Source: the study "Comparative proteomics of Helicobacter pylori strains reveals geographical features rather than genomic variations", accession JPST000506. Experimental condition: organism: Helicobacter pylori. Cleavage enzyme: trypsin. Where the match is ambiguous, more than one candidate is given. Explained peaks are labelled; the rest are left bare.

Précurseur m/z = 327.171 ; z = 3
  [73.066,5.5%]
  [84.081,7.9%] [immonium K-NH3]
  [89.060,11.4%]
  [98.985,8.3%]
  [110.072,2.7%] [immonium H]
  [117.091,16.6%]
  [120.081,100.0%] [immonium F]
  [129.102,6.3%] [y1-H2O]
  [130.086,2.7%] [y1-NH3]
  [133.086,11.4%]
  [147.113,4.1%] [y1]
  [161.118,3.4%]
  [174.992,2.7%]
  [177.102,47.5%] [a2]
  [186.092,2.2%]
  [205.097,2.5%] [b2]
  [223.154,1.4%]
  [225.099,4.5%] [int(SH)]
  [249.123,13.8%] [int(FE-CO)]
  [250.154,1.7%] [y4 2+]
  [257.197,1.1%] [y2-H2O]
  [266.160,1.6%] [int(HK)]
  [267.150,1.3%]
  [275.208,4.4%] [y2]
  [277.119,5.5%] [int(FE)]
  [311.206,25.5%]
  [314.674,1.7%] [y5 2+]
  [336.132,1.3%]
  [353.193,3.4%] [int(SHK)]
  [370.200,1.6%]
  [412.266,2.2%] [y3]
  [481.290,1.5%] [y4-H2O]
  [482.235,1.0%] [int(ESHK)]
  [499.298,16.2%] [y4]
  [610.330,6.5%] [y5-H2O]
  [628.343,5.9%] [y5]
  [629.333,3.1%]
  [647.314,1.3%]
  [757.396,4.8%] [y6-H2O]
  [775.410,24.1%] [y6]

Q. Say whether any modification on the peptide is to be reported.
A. No, nothing to report.

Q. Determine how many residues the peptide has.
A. Residue count: 8.

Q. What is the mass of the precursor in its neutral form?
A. Computed: 978.491 Da. Method: (m/z − 1.00728) × 3.

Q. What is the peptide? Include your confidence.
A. GFFESHKK
Confidence in the match: confident
Also possible: none